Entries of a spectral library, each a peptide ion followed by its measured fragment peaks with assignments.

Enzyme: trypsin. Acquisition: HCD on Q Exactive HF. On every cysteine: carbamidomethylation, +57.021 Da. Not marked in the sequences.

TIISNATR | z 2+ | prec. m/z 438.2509
101.071 5
129.102 4
130.086 2
136.076 1
142.123 3
143.118 4
147.113 4
157.061 2
158.092 2 y1-NH3
159.076 1
166.114 4
169.134 2
173.128 1 IS-CO internal
175.119 8 y1
187.144 100 a2
199.180 2
201.123 2 IS internal
215.139 15 b2
230.113 1
259.140 2 y2-NH3
260.197 4
288.134 2
330.177 1 y3-NH3
347.182 1
347.204 2 y3
363.686 1
364.705 2
373.208 1
428.725 3
429.218 3
444.220 1 y4-NH3
461.246 6 y4
469.212 2
547.321 2
548.278 35 y5
616.248 1
643.352 3 y6-H2O
644.335 3 y6-NH3
661.362 80 y6
774.448 2 y7
ID confidence: 99%

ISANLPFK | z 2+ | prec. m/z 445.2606
120.081 9 imm. F
129.102 16 y1-H2O
130.086 7 y1-NH3
131.081 4 SA-CO internal
136.075 7
147.112 15 y1
149.045 5
155.118 3
159.076 4 SA internal
167.055 3
169.061 2
173.128 26 a2
175.119 4
183.113 6 b2-H2O
186.087 7 AN internal
200.139 3
201.123 15 b2
217.133 13 PF-CO internal
224.038 3
226.154 2
245.128 14 PF internal
254.149 2 b3-H2O
273.118 12 SAN internal
294.180 10 y2
341.017 9
358.208 6 a4
359.027 22
373.222 6 y3-H2O
386.202 6 b4
391.233 100 y3
399.234 2
426.942 2
504.316 11 y4
601.331 2 y5-NH3
618.358 9 y5
689.396 28 y6
710.364 2
758.419 3 y7-H2O
776.428 87 y7
786.412 2
ID confidence: 99%